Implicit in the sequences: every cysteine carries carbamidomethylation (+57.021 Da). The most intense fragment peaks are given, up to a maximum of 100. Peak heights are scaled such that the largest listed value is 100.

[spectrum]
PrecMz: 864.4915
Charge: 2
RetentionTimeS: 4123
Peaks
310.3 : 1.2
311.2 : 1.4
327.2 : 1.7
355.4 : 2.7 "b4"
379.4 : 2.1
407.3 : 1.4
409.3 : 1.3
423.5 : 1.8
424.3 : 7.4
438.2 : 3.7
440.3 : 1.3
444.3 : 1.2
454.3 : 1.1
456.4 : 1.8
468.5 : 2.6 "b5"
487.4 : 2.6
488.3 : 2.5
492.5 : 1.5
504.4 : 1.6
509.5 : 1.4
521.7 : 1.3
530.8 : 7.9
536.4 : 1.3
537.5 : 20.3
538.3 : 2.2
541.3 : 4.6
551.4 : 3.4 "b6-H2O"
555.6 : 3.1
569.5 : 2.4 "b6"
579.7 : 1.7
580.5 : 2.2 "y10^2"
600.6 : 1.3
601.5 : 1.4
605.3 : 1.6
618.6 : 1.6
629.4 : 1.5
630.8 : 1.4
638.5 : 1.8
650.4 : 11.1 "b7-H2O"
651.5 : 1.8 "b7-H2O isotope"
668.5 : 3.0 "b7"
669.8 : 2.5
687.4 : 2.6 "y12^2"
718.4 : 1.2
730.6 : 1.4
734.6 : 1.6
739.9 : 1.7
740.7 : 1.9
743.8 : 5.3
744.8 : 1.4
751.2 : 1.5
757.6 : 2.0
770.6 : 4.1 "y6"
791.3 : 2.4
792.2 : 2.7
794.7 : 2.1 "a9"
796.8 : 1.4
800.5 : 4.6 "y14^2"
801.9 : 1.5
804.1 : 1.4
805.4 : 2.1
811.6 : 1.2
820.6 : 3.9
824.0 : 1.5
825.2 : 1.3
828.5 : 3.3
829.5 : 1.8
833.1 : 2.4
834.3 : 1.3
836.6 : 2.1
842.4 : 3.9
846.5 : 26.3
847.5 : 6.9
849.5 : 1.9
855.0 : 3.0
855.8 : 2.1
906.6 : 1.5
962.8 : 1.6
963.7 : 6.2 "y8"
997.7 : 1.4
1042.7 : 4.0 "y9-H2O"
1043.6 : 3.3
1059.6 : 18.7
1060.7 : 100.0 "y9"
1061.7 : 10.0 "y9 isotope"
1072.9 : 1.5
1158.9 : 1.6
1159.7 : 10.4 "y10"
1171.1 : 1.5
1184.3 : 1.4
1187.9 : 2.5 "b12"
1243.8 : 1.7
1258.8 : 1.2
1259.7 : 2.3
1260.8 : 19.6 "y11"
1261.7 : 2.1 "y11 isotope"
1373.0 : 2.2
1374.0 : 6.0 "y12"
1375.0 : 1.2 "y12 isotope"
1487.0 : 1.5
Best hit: GALLITVPGK(+8)NDEVQR(+10)
How sure: 0.99
Modified residues: a heavy SILAC label on K10 and a heavy SILAC label on R16
Precursor error: -0.7 ppm
Matched intensity: 47%
Taxon: Staphylococcus aureus
Precursor neutral mass: 1726.968 Da
Residues whose order the peaks leave open: G1-A2, G9-K10, N11-D12, E13-R16

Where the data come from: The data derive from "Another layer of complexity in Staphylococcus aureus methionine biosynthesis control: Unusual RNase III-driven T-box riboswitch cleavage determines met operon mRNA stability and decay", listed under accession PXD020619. The sample material stems from Staphylococcus aureus subsp. aureus str. Newman. Cleaved with trypsin. The method of fragmentation was CID. Fragment masses are of low resolution, good to about 0.5 m/z.